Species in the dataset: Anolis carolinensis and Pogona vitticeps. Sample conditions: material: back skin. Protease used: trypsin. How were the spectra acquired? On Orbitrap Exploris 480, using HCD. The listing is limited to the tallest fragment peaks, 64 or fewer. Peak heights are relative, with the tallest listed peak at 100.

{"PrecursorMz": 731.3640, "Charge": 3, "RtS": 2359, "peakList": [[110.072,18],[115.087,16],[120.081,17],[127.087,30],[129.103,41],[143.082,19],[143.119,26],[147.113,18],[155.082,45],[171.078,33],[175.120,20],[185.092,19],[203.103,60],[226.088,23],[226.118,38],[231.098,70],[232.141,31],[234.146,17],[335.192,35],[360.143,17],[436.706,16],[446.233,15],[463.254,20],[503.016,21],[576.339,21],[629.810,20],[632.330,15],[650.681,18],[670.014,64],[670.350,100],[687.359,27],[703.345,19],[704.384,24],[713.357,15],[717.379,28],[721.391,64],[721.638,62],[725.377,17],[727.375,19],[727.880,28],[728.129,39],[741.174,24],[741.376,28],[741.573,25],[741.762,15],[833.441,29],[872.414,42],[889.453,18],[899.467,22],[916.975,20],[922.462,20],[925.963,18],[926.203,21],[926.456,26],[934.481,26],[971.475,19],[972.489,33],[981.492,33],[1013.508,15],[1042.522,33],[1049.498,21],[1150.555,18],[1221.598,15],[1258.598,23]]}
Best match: TEELNREVATN[+0.9840]TEQLQTSK
P(correct): 99%
Modified residues: deamidation on N11; Theoretical neutral mass: 2191.0604 Da; Error: +4.4 ppm; Share of listed intensity explained: 40%; Precursor neutral mass: 2191.070 Da
Ions assigned:
147.113: y1
234.146: y2
335.192: y3
463.254: y4
576.339: y5
704.384: y6
833.441: y7
934.481: y8
1049.498: y9
1150.555: y10
1221.598: y11
916.975: y16²⁺
981.492: y17²⁺
231.098: b2
360.143: b3
872.414: b7
436.706: b7²⁺
971.475: b8
1042.522: b9
1258.598: b11
629.810: b11²⁺
129.103: y1-H2O
446.233: y4-NH3
687.359: y6-NH3
972.489: y17-H2O²⁺
203.103: a2